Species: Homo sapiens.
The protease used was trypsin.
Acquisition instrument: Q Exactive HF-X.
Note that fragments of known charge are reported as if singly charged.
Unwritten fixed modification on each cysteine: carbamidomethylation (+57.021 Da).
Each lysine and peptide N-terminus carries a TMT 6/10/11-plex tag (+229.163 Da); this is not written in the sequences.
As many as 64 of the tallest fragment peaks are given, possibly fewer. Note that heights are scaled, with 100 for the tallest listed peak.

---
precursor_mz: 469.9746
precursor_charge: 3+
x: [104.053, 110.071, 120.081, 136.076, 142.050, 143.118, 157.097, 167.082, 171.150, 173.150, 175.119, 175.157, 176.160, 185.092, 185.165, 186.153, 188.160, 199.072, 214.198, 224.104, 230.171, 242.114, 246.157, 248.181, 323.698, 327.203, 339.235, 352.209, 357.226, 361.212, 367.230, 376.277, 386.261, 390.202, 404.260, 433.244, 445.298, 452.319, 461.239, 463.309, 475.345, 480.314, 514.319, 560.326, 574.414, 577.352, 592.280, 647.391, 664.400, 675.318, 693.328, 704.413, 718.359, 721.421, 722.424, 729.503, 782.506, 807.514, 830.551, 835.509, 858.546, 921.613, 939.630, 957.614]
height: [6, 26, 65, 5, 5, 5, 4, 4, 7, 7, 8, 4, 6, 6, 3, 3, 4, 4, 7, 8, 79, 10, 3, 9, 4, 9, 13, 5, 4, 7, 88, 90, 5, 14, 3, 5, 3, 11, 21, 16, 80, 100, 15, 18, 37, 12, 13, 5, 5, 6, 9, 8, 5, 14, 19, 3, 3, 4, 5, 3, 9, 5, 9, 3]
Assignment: HIPSGIVVK
P(correct): 0.99
Elemental formula: C60[13C]8H116N14[15N]2O15 | Theoretical neutral mass: 1406.9015 Da | Mass error: +0.3 ppm | Bond coverage: 7 of 8 | Order not fixed by the main ion series: P3-S4
Interpreted peaks: imm. H at 110.071; internal-PS-28 at 157.097; internal-PS-18 at 167.082; internal-PS at 185.092; internal-PSG-18 at 224.104; tag ion at 230.171; internal-PSG at 242.114; b4-18^2 at 323.698; a1 at 339.235; b5-18^2 at 352.209; b5^2 at 361.212; b1 at 367.230; y1 at 376.277; a2 at 452.319; y2 at 475.345; b2 at 480.314; y3 at 574.414; b4 at 664.400; b5 at 721.421